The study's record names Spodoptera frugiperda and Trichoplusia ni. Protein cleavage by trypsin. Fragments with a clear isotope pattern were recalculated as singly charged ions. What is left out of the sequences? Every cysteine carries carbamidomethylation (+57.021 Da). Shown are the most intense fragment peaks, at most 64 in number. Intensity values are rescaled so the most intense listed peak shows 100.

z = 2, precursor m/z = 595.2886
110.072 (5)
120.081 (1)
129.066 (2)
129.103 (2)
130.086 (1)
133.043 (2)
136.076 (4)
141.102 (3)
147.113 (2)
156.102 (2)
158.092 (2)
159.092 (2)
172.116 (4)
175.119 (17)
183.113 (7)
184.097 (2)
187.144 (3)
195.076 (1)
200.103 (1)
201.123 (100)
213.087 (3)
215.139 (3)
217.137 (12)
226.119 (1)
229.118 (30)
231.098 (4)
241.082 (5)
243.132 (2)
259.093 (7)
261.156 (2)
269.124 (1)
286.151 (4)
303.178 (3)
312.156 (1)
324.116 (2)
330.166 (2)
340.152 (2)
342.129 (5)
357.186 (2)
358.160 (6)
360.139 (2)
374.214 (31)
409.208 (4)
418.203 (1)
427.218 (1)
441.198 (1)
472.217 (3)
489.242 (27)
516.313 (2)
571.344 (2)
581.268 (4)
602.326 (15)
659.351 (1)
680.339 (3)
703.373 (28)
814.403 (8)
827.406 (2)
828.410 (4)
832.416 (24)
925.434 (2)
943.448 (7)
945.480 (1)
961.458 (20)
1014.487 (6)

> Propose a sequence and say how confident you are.
1) DLEETIDAQR (secure, 99%)

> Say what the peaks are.
y1-NH3 (158.092); y1 (175.119); internal TI-CO (187.144); internal AQ (200.103); a2 (201.123); internal ET-H2O (213.087); internal TI (215.139); b2 (229.118); internal ET (231.098); internal EE-H2O (241.082); internal LE (243.132); internal EE (259.093); y2-NH3 (286.151); y2 (303.178); a3 (330.166); b3-H2O (340.152); internal EET-H2O (342.129); y3-NH3 (357.186); b3 (358.160); internal EET (360.139); y3 (374.214); y4-NH3 (472.217); y4 (489.242); y5 (602.326); y6 (703.373); y7-H2O (814.403); y7 (832.416); y8-H2O (943.448); y8 (961.458)

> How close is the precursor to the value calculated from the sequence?
The m/z calculates to 595.2884, so the error is +0.3 ppm.

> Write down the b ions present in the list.
b2 and b3.

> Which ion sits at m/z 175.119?
At m/z 175.119: y1, corresponding to the last residue (R), charge 1+.

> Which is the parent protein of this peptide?
Spectrin beta chain, non-erythrocytic 1 (LOC118278469, A0A9R0E5Y1, Spodoptera frugiperda), residues 3584 to 3593 (shared; other genes: 3).